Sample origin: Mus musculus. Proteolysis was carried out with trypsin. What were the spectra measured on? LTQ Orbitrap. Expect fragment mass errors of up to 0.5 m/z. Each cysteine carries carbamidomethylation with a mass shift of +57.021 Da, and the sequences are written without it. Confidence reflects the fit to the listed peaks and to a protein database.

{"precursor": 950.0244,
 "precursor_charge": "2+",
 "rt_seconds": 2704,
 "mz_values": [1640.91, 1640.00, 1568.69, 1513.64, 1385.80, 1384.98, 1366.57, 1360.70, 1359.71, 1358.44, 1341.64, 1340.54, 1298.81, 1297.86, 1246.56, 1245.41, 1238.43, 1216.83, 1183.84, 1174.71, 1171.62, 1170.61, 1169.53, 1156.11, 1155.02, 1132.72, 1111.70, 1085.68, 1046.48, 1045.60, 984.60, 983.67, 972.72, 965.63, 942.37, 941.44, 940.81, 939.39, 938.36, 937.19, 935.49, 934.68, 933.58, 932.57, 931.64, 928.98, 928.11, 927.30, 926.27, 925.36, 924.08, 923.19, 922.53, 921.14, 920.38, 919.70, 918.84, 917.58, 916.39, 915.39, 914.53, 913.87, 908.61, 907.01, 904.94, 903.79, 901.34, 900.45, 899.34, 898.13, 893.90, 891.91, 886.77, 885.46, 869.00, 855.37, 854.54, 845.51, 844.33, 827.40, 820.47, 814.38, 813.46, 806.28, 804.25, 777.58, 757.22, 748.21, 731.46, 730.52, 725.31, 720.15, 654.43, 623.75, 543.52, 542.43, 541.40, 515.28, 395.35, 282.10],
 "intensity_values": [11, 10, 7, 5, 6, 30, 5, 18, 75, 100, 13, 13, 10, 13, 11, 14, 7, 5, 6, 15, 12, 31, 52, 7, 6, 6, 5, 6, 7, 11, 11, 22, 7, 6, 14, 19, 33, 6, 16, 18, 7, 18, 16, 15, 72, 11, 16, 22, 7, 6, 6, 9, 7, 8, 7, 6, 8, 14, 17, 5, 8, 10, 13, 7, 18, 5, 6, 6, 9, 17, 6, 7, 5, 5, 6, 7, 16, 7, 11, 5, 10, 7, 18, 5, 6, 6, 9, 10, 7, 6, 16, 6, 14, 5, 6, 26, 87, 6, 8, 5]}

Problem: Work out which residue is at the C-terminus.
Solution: That is lysine (K).

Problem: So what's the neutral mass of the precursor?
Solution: Computed: 1898.034 Da. Method: (m/z − 1.00728) × 2.

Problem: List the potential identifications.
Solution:
- LCIQSKWEEAIPLALK | 99%

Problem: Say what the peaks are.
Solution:
515.28: b4
541.40: y5
542.43: y5 isotope
654.43: y6
725.31: y7
730.52: b6
757.22: y13²⁺
813.46: y14²⁺
820.47: b14²⁺
854.54: y8
855.37: y8 isotope
916.39: b7
940.81: parent-H2O²⁺
965.63: y9-H2O
983.67: y9
984.60: y9 isotope
1045.60: b8
1046.48: b8 isotope
1169.53: y10
1170.61: y10 isotope
1174.71: b9
1245.41: b10
1246.56: b10 isotope
1297.86: y11
1298.81: y11 isotope
1340.54: b11-H2O
1358.44: b11
1384.98: y12
1385.80: y12 isotope
1568.69: b13
1640.00: b14
1640.91: b14 isotope

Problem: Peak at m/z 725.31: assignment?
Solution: The peak at m/z 725.31 belongs to y7, i.e. the last 7 residues (AIPLALK), charge 1+.